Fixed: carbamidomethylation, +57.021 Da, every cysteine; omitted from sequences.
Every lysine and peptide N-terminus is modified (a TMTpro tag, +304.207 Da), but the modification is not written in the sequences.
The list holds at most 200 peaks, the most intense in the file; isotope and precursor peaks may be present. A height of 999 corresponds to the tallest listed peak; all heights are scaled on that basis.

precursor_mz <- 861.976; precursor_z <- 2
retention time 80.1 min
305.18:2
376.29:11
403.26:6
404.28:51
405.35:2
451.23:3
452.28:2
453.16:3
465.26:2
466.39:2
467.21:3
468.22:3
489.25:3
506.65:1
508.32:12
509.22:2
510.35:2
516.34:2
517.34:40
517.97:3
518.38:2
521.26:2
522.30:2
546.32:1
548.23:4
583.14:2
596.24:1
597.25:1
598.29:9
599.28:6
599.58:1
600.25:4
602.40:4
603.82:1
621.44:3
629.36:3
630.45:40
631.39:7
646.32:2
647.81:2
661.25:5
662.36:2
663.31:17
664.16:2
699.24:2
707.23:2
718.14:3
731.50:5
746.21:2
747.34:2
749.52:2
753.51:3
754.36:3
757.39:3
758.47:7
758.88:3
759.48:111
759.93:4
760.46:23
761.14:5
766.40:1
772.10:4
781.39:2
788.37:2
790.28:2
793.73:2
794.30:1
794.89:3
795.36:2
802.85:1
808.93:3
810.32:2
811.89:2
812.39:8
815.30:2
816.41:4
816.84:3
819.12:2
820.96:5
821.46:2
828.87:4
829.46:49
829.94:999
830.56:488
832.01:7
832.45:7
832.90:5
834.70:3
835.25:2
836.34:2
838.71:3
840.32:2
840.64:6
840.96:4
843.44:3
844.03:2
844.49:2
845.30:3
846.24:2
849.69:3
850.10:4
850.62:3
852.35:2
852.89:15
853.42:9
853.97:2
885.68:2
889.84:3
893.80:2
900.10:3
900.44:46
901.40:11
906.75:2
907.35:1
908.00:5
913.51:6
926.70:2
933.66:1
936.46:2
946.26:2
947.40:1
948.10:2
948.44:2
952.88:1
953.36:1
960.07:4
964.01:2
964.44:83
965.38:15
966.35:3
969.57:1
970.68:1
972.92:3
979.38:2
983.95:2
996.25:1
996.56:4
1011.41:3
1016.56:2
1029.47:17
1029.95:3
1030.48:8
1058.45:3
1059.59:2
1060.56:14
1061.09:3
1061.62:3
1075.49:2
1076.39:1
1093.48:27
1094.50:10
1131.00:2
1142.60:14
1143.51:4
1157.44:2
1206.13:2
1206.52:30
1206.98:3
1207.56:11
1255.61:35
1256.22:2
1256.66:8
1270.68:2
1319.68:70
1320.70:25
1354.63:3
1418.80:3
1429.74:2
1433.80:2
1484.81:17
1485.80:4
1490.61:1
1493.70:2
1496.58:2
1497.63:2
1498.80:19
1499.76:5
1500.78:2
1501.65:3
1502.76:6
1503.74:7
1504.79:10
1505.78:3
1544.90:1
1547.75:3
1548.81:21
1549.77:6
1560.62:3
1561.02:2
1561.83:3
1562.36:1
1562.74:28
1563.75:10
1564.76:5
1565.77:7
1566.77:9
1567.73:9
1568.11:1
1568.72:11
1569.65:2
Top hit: VIIEPGM[+15.9949]PLYDR
Confidence in the match: very high, 98%
PTMs: oxidation on M7
Formula: C72[13C]7H128N16[15N]2O22S
Explained intensity: 19%
Bonds covered: 5 of 11
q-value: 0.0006
Measured neutral mass: 1721.937 Da
Order not shown by the fragments: P5-D11
Explained peaks:
759.48	b4
964.44	y8
1319.68	y11
404.28	b1
630.45	b3
517.34	b2
1206.52	y10
1093.48	y9
1320.70	y11 M+1
1548.81	b11
965.38	y8 M+1
1094.50	y9 M+1
631.39	b3 M+1
1549.77	b11 M+1
405.35	b1 M+1

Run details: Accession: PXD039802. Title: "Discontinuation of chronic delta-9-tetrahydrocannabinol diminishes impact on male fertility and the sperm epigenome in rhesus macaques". The sample was prepared from Macaca mulatta. Experimental condition: run type: fraction series; material: seminal fluid; mixed conditions: pre-THC, moderate THC, heavy THC and post-discontinuation samples plus pooled reference. The enzyme used for digestion was trypsin. MS/MS acquired on Orbitrap Fusion. Fragment m/z values are accurate only to about 0.5.